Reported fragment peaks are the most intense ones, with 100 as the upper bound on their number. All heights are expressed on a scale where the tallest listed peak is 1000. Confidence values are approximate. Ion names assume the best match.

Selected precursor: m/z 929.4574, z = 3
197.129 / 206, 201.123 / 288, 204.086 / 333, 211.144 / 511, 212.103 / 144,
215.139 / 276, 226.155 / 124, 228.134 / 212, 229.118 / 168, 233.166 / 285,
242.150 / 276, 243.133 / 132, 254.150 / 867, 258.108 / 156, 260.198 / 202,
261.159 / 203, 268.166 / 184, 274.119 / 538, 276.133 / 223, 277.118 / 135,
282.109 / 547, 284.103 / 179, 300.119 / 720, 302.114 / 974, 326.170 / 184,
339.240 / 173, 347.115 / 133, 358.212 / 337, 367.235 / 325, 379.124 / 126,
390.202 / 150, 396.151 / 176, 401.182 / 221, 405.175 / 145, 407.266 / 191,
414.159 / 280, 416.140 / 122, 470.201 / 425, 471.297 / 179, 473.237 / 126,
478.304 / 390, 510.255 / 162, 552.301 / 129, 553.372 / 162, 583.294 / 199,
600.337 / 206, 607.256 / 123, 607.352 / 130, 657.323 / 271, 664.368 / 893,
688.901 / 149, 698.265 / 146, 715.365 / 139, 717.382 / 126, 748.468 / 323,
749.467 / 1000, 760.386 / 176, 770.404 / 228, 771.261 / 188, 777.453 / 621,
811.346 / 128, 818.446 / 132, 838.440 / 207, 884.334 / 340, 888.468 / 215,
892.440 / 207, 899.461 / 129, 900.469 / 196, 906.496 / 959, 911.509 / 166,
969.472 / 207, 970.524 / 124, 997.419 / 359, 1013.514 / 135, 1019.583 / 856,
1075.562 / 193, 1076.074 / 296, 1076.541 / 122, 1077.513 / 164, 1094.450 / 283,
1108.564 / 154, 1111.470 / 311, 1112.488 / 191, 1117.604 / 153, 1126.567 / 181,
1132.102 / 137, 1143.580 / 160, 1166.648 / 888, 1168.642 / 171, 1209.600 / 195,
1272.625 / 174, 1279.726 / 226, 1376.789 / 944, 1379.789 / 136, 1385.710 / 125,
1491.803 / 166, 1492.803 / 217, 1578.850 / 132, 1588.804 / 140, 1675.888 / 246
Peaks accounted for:
ion	m/z
y2	260.20
y3	407.27
y4	478.30
y5	607.35
y6	664.37
y7	777.45
y8	906.50
y9	1019.58
y10	1166.65
y11	1279.73
y12	1376.79
y12++	688.90
y13	1491.80
y14	1578.85
y15	1675.89
y15++	838.44
b2	347.12
b5	771.26
b6	884.33
b7	997.42
b8	1111.47
y8-H2O	888.47
y20-NH3++	1132.10
b8-NH3	1094.45
GEA internal	258.11
PSD-H2O internal	282.11
PSD internal	300.12
DPL internal	326.17
PLF internal	358.21
FIE internal	390.20
GEAF internal	405.18
PLFI internal	471.30
DPLF internal	473.24
PSDPL internal	510.26
PLFIE internal	600.34
PSDPLF internal	657.32
y13 isotope	1492.80
Candidates, best first:
- WC[Carbamidomethyl]C[Carbamidomethyl]TYLLNPSDPLFIEIGEAFIK (99%)
Chemical formula: C130H192N28O36S2
Calculated mass: 2785.3495 Da
Error: +0.3 ppm
Share of listed intensity explained: 46%
Backbone bonds with an ion: 18 of 22
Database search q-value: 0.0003
Neutral mass: 2785.350 Da

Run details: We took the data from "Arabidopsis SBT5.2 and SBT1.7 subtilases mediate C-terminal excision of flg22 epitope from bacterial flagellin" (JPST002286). The digesting enzyme was trypsin. MS instrument: Q Exactive | fragmentation: HCD.